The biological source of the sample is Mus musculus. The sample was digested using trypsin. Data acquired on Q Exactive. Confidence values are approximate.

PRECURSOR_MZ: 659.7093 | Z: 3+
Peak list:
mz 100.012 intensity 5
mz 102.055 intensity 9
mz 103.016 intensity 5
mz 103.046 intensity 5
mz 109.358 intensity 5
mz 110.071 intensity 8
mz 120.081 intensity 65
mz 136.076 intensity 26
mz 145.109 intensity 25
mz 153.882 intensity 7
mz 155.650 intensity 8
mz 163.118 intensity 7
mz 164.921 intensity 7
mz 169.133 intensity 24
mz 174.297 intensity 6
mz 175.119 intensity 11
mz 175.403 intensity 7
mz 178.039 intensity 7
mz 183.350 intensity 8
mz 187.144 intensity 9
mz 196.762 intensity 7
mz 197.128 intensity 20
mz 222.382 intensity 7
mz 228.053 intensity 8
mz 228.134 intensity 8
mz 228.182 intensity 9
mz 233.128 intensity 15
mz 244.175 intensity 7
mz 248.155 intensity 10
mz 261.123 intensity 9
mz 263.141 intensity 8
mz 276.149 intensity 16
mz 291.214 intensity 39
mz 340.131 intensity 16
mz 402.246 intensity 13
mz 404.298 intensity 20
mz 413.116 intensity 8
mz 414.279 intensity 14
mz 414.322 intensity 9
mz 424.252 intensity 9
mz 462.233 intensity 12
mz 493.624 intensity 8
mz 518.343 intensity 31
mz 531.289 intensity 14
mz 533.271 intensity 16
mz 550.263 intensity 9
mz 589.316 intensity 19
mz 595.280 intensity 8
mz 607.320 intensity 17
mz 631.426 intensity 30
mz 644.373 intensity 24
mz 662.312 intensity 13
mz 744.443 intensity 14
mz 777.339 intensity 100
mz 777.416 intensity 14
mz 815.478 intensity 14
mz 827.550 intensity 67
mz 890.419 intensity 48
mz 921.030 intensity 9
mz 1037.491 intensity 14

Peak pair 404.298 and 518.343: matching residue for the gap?
The spacing comes out at 114.045. That corresponds to asparagine (N), residue mass 114.043.

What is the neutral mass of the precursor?
In daltons, 1976.106, from (m/z − 1.00728) × 3.

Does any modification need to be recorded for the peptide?
Reportable modification: yes; an iTRAQ 4-plex tag on the N-terminus and an iTRAQ 4-plex tag on K15.

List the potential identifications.
1. [+144.1021]-TSEAEDIFIPVLNIK[+144.1021] (almost certain, 99%)

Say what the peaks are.
m/z 102.055: imm(E)
m/z 120.081: imm(F)
m/z 145.109: intact tag
m/z 169.133: internal PV-CO
m/z 197.128: internal PV
m/z 228.134: internal LN
m/z 291.214: y1
m/z 404.298: y2
m/z 414.279: y6++
m/z 462.233: b3
m/z 518.343: y3
m/z 533.271: b4
m/z 631.426: y4
m/z 662.312: b5
m/z 777.339: b6
m/z 827.550: y6
m/z 890.419: b7
m/z 1037.491: b8

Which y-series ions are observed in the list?
y1, y2, y3, y4 and y6.